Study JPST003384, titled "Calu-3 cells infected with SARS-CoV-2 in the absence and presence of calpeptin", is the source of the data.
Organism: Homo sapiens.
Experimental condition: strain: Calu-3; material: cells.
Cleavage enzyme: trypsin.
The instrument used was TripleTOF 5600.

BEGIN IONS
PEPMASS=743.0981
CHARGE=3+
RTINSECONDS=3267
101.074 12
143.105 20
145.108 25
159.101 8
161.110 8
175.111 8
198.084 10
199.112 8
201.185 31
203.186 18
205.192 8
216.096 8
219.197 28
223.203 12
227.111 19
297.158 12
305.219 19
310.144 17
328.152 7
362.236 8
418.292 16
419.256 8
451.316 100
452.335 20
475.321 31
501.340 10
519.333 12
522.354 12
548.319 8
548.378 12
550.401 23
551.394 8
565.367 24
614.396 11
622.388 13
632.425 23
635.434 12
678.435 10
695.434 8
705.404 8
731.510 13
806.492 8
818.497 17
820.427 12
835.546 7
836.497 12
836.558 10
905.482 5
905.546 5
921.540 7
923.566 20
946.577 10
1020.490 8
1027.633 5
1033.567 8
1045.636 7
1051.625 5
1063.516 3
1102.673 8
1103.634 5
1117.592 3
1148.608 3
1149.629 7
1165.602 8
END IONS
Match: (+304.21)-LTIVNTVGFGDQINK(+304.21) (99%)
PTMs: an iTRAQ 8-plex tag on the N-terminus and an iTRAQ 8-plex tag on K15
Chemical formula: C86[13C]14H167N25[15N]2O29
Calculated monoisotopic mass: 2226.2833 Da
Precursor mass error: -4.9 ppm
Explained intensity: 31%
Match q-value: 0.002
Protein's organism: Homo sapiens
Neutral mass: 2226.272 Da
Annotated peaks: b1+ (418.292); y1+ (451.316); b2-H2O+ (501.340); b2+ (519.333); y2+ (565.367); b3+ (632.425); y3+ (678.435); b4+ (731.510); y4+ (806.492); y14++ (905.482); y5+ (921.540); b6+ (946.577); b7-H2O+ (1027.633); b7+ (1045.636); b8+ (1102.673); y8-NH3+ (1165.602)